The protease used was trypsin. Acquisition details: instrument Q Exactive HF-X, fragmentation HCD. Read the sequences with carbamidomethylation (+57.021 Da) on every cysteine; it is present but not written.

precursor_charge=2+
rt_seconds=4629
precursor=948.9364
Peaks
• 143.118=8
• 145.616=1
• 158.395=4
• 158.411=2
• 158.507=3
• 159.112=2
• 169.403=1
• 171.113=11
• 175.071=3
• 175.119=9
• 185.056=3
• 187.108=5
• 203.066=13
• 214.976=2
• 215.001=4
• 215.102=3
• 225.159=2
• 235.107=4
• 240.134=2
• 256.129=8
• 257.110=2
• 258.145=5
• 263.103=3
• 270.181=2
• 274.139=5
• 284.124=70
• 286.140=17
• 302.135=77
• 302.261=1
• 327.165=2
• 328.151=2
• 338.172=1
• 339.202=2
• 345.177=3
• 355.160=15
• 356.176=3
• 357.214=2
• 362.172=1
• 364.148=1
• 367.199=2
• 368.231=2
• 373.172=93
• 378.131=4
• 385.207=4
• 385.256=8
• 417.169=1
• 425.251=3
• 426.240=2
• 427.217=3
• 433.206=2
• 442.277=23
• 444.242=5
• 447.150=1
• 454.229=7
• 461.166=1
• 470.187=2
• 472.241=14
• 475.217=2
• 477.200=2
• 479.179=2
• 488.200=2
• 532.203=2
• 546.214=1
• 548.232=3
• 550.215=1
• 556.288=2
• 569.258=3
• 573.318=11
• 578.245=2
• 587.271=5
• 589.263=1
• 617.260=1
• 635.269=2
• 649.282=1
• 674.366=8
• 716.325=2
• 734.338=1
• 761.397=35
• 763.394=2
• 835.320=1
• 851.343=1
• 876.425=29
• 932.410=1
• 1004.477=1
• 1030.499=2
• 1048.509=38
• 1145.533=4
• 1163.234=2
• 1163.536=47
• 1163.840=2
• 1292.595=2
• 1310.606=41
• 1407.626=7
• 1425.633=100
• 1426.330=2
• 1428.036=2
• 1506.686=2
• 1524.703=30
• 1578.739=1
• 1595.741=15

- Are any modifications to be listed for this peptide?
  No modifications to list.

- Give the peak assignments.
  175.119 is y1 +R; 385.256 is y3 +PL; 442.277 is y4 +G; 573.318 is y5 +M; 674.366 is y6 +T; 761.397 is y7 +S; 876.425 is y8 +D; 1048.509 is y10 +TA; 1163.536 is y11 +D; 1310.606 is y12 +F; 1425.633 is y13 +D; 1524.703 is y14 +V; 1595.741 is y15 +A; 203.066 is b2 +DS; 302.135 is b3 +V; 373.172 is b4 +A; 472.241 is b5 +V; 587.271 is b6 +D; 734.338 is b7 +F; 368.231 is y3-NH3; 425.251 is y4-NH3; 556.288 is y5-NH3; 1030.499 is y10-H2O; 1145.533 is y11-H2O; 1292.595 is y12-H2O; 1407.626 is y13-H2O; 1506.686 is y14-H2O; 185.056 is b2-H2O; 284.124 is b3-H2O; 355.160 is b4-H2O; 454.229 is b5-H2O; 569.258 is b6-H2O; 716.325 is b7-H2O; 175.071 is a2; 274.139 is a3; 345.177 is a4; 444.242 is a5; 143.118 is VA-CO internal; 159.112 is SV-CO internal; 171.113 is VA internal; 187.108 is SV internal; 215.102 is VD internal; 235.107 is DF-CO internal; 240.134 is SVA-H2O internal; 258.145 is SVA internal; 263.103 is DF internal; 270.181 is VAV internal; 286.140 is AVD internal; 357.214 is SVAV internal; 362.172 is VDF internal; 364.148 is FDT internal; 378.131 is DFD internal; 385.207 is VAVD internal; 433.206 is AVDF internal; 477.200 is VDFD internal; 479.179 is DFDT internal

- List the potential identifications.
  DSVAVDFDTADSTMGPLR, probability 0.99

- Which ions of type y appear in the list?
  y1, y3, y4, y5, y6, y7, y8, y10, y11, y12, y13, y14 and y15.

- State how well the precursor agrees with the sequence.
  Calculated m/z 948.9358 implies an error of +0.6 ppm.

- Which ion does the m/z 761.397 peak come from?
  The annotation at m/z 761.397 is y7, which stands for the last 7 residues (STMGPLR), charge 1+.

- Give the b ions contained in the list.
  b2, b3, b4, b5, b6 and b7.